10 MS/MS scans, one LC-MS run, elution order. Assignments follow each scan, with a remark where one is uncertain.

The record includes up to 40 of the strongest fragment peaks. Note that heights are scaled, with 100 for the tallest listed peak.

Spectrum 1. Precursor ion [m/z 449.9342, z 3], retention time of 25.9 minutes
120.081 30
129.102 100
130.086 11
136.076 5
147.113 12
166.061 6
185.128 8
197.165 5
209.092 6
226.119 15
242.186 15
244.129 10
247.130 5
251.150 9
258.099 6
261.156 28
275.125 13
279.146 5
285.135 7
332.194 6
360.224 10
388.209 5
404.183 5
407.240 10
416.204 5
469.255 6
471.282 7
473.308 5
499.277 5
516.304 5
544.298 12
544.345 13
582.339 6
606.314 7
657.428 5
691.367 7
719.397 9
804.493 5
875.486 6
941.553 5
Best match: [+57.0215]-VIHHFIALVNK, probability 60%; or VIH[+57.0215]HFIALVNK, probability 15%
Too few site-determining ions to place the modification firmly.
Neutral mass: 1346.781 Da
Fragment matches, taking the likeliest candidate:
y1	147.113
y2	261.156
y3	360.224
y4	473.308
y5	544.345
y6	657.428
y7	804.493
y8	941.553
y8^2+	471.282
b3	407.240
b4	544.298
b5	691.367
b7	875.486
y1-NH3	130.086
y2-NH3	244.129
a1	129.102
a2	242.186
a4	516.304
int IA	185.128
int HH-CO	247.130
int IH	251.150
int HH	275.125
int HF	285.135
int FIA	332.194
int IHH	388.209
int HFIA	469.255
Imm-F	120.081

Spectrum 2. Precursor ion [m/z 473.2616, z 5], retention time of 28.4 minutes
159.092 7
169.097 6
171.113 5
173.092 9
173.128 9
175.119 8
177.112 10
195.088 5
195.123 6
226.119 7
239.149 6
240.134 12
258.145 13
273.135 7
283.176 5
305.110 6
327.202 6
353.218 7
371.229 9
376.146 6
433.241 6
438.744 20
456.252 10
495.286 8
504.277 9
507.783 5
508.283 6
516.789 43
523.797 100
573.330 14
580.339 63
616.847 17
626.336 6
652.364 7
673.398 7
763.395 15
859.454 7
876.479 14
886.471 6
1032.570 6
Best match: ATNWAKLTATASLGVIHRGHEK with an M+1 precursor, probability 90%
Molecular formula: C104H169N33O30
Theoretical neutral mass: 2360.2713 Da
Backbone bonds with an ion: 9 of 21
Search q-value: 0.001
Species: Drosophila melanogaster
Neutral mass: 2361.272 Da (M+1 peak)
Fragment matches:
y5	626.336
y6	763.395
y7	876.479
y7^2+	438.744
y9	1032.570
y9^2+	516.789
y10^2+	573.330
y11^2+	616.847
y12^2+	652.364
b2	173.092
b8	886.471
y2-H2O	258.145
y7-NH3	859.454
y9-H2O^2+	507.783
Imm-W	159.092
y9-H2O^2+ 13C	508.283

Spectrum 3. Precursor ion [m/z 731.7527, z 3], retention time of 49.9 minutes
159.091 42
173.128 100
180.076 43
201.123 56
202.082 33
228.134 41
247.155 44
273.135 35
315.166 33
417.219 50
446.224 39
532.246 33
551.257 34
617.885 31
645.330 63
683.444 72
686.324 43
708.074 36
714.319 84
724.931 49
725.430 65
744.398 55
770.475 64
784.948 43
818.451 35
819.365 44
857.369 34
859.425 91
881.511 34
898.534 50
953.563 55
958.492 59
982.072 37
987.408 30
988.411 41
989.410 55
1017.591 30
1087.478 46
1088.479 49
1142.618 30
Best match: ASAGPLKGRLVAIVDVIDQNR with an M+1 precursor, probability 90%
Molecular formula: C95H166N30O29
Theoretical neutral mass: 2191.2437 Da
Backbone bonds with an ion: 10 of 20
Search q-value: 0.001
Neutral mass: 2192.236 Da (M+1 peak)
Fragment matches:
y3	417.219
y4	532.246
y5	645.330
y6	744.398
y7	859.425
y8	958.492
y10	1142.618
y17^2+	953.563
y18^2+	982.072
y19^2+	1017.591
b13^2+	617.885
b15^2+	724.931
b15^2+ 13C	725.430

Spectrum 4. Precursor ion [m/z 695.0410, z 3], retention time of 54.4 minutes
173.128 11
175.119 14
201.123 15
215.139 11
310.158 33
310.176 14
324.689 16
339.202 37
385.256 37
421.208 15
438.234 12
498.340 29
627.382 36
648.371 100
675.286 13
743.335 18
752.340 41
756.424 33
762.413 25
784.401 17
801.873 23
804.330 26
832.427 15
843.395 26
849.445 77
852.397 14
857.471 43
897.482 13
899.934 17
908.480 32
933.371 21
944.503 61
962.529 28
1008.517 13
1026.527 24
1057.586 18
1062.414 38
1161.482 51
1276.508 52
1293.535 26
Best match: ASLTK[+226.0776]GLELSTEELPIR, probability 80%
Neutral mass: 2082.101 Da
Fragment matches:
y1	175.119
y3	385.256
y4	498.340
y5	627.382
y6	756.424
y7	857.471
y8	944.503
y9	1057.586
b6	784.401
b7	897.482
b8	1026.527
b8-H2O	1008.517

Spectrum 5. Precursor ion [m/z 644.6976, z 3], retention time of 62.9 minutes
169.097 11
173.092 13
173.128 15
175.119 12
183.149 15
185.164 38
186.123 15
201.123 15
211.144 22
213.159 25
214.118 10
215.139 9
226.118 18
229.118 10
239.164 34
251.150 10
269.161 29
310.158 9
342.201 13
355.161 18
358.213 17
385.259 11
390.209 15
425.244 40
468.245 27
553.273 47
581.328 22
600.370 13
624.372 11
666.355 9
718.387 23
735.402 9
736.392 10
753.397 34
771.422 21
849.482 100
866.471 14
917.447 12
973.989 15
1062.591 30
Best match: LVELTNTVNVPQEIIHL, probability 90%
Molecular formula: C87H146N22O27
Theoretical neutral mass: 1931.0728 Da
Backbone bonds with an ion: 7 of 16
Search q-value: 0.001
Neutral mass: 1931.071 Da
Fragment matches:
y2	269.161
y5	624.372
y7	849.482
y7^2+	425.244
y9	1062.591
y10^2+	581.328
b2	213.159
b3	342.201
b7	771.422
y2-H2O	251.150
y6-NH3	735.402
a2	185.164
int TV-CO	173.128
int VN-CO	186.123
int TV	201.123
int VN	214.118
int LT	215.139
int PQ	226.118
int VE	229.118
int PQE	355.161
int PQEI	468.245
int PQEIIH	718.387

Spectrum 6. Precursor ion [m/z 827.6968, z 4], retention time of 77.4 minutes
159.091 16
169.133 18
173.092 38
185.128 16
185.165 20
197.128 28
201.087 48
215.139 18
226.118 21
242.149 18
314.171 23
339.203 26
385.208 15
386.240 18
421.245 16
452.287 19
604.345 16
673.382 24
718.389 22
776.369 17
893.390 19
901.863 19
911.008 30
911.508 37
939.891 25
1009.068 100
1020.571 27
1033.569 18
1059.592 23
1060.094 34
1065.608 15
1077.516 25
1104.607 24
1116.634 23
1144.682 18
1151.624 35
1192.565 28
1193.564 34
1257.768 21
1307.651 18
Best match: AELATDEYLALTPVMEGFVILK[+57.0215]KNPNFVK, probability 20%; or AELATDEYLALTPVMEGFVILKK[+57.0215]NPNFVK, probability 20%
Too few site-determining ions to place the modification firmly.
Neutral mass: 3306.758 Da
Fragment matches, taking the likeliest candidate:
y3^2+	197.128
y5	604.345
y6	718.389
y9	1144.682
y10	1257.768
y15^2+	911.008
y17^2+	1009.068
y18^2+	1059.592
b2	201.087
b3	314.171
b4	385.208
b8	893.390
b10	1077.516
a2	173.092
int LA	185.128
int LT	215.139
y15^2+ 13C	911.508
y18^2+ 13C	1060.094

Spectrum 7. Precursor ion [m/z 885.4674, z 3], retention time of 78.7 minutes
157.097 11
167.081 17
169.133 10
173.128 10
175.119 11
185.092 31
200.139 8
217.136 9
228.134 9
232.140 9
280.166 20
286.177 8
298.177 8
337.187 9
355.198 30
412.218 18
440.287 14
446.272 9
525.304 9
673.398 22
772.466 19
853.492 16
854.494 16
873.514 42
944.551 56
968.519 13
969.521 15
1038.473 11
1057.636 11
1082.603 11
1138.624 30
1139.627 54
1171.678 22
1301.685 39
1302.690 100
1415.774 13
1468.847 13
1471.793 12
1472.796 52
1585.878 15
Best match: LMATTFQNMFPSINLATVNIGTIR with an M+1 precursor, probability 90%
Molecular formula: C118H193N31O34S2
Theoretical neutral mass: 2652.3768 Da
Backbone bonds with an ion: 10 of 23
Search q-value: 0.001
Species: Drosophila melanogaster
Neutral mass: 2653.380 Da (M+1 peak)
Fragment matches:
y1	175.119
y4	446.272
y6	673.398
y7	772.466
y8	873.514
y9	944.551
y10	1057.636
y11	1171.678
y14	1468.847
b9	1038.473
a2	217.136
int PSI-H2O	280.166
int LAT	286.177
int PSI	298.177
int PSIN	412.218
int PSINL	525.304

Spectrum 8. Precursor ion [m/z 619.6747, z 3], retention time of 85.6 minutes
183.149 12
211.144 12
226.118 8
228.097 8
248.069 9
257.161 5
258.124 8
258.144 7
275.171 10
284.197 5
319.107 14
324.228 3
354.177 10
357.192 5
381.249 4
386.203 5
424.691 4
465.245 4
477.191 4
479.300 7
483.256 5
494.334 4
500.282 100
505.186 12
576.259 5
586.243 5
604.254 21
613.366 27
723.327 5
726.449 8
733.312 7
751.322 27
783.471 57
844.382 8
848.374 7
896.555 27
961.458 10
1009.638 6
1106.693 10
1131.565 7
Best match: SC[+57.0215]AWVFPLLGILPQQK, probability 99%
Molecular formula: C88H137N21O21S
Theoretical neutral mass: 1856.0019 Da
Backbone bonds with an ion: 12 of 15
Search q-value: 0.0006
Species: Drosophila melanogaster
Neutral mass: 1856.002 Da
Fragment matches:
y2	275.171
y4	500.282
y5	613.366
y6	726.449
y7	783.471
y8	896.555
y9	1009.638
y10	1106.693
b2	248.069
b3	319.107
b4	505.186
b5	604.254
b6	751.322
b7	848.374
b8	961.458
b10	1131.565
y2-H2O	257.161
y2-NH3	258.144
y3-NH3	386.203
y4-NH3	483.256
b5-H2O	586.243
b6-H2O	733.312
a4	477.191
a5	576.259
a6	723.327
int PL-CO	183.149
int PL	211.144
int PQ	226.118
int AW	258.124
int LLG	284.197
int PLL	324.228
int PQQ	354.177
int AWV	357.192
int PLLG	381.249
int PLLGI	494.334

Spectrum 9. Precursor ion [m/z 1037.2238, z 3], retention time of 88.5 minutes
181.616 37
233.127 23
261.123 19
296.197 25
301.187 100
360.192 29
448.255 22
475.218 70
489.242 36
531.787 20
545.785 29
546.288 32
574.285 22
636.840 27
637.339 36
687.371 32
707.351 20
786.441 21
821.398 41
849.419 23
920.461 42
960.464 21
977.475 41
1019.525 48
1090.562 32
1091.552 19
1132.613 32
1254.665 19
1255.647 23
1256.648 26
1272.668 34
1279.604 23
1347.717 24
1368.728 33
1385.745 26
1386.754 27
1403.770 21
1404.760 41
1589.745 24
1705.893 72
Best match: QQHPSLSAQLLSIPYVDVLVVNMQFPGK with an M+1 precursor, probability 90%
Molecular formula: C142H226N36O40S
Theoretical neutral mass: 3107.6478 Da
Backbone bonds with an ion: 11 of 27
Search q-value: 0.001
Species: Drosophila melanogaster
Neutral mass: 3108.650 Da (M+1 peak)
Fragment matches:
y3	301.187
y4	448.255
y6	707.351
y7	821.398
y8	920.461
y9	1019.525
y10	1132.613
y15	1705.893
b8	849.419
b9	977.475
b9^2+	489.242
b10	1090.562
b10^2+	545.785
b13	1403.770
b12-H2O	1272.668
b12-H2O^2+	636.840
b13-H2O	1385.745
int PY-CO	233.127
int PY	261.123
int PYV	360.192
int PYVD	475.218
int PYVDV	574.285
int PYVDVL	687.371
b10^2+ 13C	546.288
b12-H2O^2+ 13C	637.339
b13-H2O 13C	1386.754

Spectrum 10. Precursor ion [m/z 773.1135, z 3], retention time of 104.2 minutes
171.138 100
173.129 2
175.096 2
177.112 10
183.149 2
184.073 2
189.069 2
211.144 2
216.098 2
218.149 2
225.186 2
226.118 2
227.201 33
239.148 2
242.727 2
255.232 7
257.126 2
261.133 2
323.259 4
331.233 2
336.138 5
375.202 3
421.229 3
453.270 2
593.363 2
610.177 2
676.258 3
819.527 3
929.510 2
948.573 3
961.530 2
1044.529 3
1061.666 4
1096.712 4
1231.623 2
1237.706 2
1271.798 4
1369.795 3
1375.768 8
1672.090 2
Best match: LSTATNLSQQPLLELLYVLAK with an M+2 precursor, probability 90%
Molecular formula: C106H179N25O32
Theoretical neutral mass: 2314.3148 Da
Backbone bonds with an ion: 7 of 20
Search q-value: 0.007
Species: Drosophila melanogaster
Neutral mass: 2316.319 Da (M+2 peak)
Fragment matches:
y2	218.149
y3	331.233
y5	593.363
y7	819.527
y8	948.573
y9	1061.666
y11	1271.798
b10	1044.529
a2	173.129

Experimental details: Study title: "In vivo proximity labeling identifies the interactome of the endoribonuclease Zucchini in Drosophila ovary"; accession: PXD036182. Sample species: Drosophila melanogaster. Recorded for this sample: material: ovary; genotype: transgenic Zucchini-TurboID; treatment: bait: Zucchini-TurboID; extract: streptavidin-enriched biotinylated peptides. Proteins were cut into peptides with trypsin. Fragmentation: HCD; instrument: Orbitrap Eclipse.